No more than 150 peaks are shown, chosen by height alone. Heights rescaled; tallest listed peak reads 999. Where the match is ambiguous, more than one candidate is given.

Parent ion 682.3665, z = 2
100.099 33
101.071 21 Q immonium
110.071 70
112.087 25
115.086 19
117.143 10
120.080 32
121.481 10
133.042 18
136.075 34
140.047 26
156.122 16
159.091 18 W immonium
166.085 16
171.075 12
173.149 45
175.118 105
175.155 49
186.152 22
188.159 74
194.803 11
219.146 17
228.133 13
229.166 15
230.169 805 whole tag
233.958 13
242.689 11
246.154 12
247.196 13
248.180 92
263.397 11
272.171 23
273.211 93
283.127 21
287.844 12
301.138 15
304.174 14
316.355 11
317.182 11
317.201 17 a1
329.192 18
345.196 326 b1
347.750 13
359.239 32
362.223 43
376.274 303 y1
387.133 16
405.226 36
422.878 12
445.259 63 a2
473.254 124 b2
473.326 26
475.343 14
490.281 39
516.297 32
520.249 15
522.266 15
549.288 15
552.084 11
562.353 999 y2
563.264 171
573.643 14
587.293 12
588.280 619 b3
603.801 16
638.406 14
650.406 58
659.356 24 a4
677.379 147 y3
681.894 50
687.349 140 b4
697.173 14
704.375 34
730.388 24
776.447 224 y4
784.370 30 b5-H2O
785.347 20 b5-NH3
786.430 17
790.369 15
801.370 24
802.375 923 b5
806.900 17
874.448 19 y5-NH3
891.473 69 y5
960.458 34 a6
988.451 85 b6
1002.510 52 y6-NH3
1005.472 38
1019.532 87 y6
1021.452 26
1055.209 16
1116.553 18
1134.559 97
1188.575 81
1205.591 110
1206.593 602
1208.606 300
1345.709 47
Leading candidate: [TMT6plex]-DQDVDWK[TMT6plex] (99%)
Modifications: a TMT 6/10/11-plex tag on the N-terminus and a TMT 6/10/11-plex tag on K7
Molecular formula: C55[13C]8H96N12[15N]2O19
Calculated mass: 1362.7185 Da
Error: -0.1 ppm
Share of listed intensity explained: 62%
Residues the ladder does not order: none

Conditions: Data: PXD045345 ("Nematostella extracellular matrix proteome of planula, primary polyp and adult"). Taxon: Nematostella vectensis. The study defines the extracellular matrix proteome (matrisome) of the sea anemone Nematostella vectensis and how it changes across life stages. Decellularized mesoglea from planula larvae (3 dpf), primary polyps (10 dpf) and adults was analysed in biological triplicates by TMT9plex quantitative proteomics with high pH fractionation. Sample details: material: decellularized mesoglea (extracellular matrix). The protease here was trypsin. Run on Q Exactive.